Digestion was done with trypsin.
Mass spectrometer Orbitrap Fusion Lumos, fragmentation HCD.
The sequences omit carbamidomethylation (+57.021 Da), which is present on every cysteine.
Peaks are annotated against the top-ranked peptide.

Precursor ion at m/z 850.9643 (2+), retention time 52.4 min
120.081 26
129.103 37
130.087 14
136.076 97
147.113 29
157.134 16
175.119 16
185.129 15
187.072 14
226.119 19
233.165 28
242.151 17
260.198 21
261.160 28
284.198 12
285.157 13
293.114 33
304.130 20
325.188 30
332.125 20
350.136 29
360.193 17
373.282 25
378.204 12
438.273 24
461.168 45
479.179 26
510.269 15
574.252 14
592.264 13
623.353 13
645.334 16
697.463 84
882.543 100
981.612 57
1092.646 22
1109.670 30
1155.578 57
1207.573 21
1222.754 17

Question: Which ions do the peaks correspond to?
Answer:
y8: 882.543
Imm-Y: 136.076
y6: 697.463
y9: 981.612
b4-H2O: 461.168
y1-H2O: 129.103
internal-YE: 293.114
y10: 1109.670
internal-PQV: 325.188
y1: 147.113
b3: 350.136
b4: 479.179
y3: 373.282
internal-PQVI: 438.273
y10-NH3: 1092.646
y2: 260.198
b3-H2O: 332.125
internal-QP: 226.119
internal-LQ: 242.151
y11: 1222.754
b5-H2O: 574.252
y1-NH3: 130.087
b2: 187.072
internal-QVG: 285.157
b5: 592.264

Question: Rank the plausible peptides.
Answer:
1. EGYELQVGQPQVIIK: very high, 99%

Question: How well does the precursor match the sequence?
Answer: The m/z calculates to 850.9645, so the error is -0.3 ppm.

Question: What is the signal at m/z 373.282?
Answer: m/z 373.282 corresponds to y3, i.e. the last 3 residues (IIK), charge 1+.

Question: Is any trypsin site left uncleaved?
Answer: Missed sites: 0.

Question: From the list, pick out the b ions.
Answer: b2, b3, b4 and b5.